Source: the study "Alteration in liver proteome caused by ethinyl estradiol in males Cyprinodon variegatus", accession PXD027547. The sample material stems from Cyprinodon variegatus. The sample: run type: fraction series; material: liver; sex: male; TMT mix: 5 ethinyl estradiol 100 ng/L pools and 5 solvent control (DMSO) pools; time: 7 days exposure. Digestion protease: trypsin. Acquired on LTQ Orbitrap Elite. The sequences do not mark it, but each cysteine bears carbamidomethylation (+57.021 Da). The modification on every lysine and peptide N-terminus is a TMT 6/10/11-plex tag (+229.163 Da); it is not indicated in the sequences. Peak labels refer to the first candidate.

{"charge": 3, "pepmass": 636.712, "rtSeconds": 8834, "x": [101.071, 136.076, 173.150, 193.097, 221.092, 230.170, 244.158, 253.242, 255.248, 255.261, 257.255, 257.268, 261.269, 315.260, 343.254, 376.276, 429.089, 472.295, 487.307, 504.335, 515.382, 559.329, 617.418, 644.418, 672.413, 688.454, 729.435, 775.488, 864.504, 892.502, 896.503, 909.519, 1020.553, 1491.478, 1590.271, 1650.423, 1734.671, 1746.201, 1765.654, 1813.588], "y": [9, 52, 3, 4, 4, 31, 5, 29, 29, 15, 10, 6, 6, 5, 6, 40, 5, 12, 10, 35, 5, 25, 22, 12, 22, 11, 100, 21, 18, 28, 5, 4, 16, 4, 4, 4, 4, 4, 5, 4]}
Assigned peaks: {"y1": 376.276, "y2": 504.335, "y3": 617.418, "y4": 688.454, "y5": 775.488, "b1": 343.254, "b2": 472.295, "b3": 559.329, "b4": 672.413, "b5": 729.435, "b6": 892.502, "b7": 1020.553, "y2-NH3": 487.307, "y2-NH3²⁺": 244.158, "a1": 315.260, "a4": 644.418, "a6": 864.504, "internal GY-CO": 193.097, "internal GY": 221.092, "immonium Q": 101.071, "immonium Y": 136.076, "tag ion": 230.170}
Interpretation: IESLGYQLSALQK, 99%
Modifications: only the fixed ones | Chemical formula: C81[13C]8H148N18[15N]2O25 | Explained intensity: 77% | Bonds covered: 12 of 12 | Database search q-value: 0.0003 | From protein: Lamin B2 (A0A3Q2CXX1) | Observed mass: 1907.114 Da | Residues the ladder does not order: none